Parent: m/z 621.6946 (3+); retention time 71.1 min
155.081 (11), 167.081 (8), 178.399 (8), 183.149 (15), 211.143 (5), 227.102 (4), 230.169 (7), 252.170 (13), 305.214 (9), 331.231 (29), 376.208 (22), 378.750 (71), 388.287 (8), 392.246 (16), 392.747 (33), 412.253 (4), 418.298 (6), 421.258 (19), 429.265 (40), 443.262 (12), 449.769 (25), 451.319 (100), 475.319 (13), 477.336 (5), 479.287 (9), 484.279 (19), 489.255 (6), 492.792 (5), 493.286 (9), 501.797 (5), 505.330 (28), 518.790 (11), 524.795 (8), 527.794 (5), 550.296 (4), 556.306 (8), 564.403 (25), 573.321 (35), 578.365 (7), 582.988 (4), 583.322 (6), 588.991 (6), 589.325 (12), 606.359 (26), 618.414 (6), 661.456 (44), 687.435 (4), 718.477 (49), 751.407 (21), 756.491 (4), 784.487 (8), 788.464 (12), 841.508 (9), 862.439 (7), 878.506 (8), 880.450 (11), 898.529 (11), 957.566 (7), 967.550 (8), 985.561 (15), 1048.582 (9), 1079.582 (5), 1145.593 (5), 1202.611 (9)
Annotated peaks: y1 451.319, y2 564.403, y3 661.456, y3++ 331.231, y4 718.477, y5 878.506, y8 1079.582, b1 392.246, b2 505.330, b3 618.414, b4 687.435, b5 784.487, b6 841.508, b7 898.529, b8 985.561, b9 1145.593, b10 1202.611, b8-H2O 967.550, a2 477.336, a5 756.491, a8 957.566, tag ion 305.214
Likeliest peptide: (tmtpro)-SILS(-h2o)PGGSC(cam)GPIK(tmtpro)
P(correct): 90%
Modified residues: a TMTpro tag on the N-terminus, dehydration on S4, carbamidomethylation on C9 and a TMTpro tag on K13 | Elemental formula: C70[13C]14H141N17[15N]4O23S | Share of listed intensity explained: 41% | Bond coverage: 12 of 12 | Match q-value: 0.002 | From protein: General transcription factor II-I (GTF2I, P78347) | Residues: 207-219 | Protein's organism: Homo sapiens | Precursor neutral mass: 1862.062 Da

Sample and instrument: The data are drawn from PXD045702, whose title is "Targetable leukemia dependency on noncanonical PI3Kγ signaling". Derived from Homo sapiens. The sample: extract: phosphopeptide enrichment (Fe-NTA). Proteolysis: trypsin. For these measurements the instrument was Orbitrap Fusion Lumos and fragmentation was done by HCD.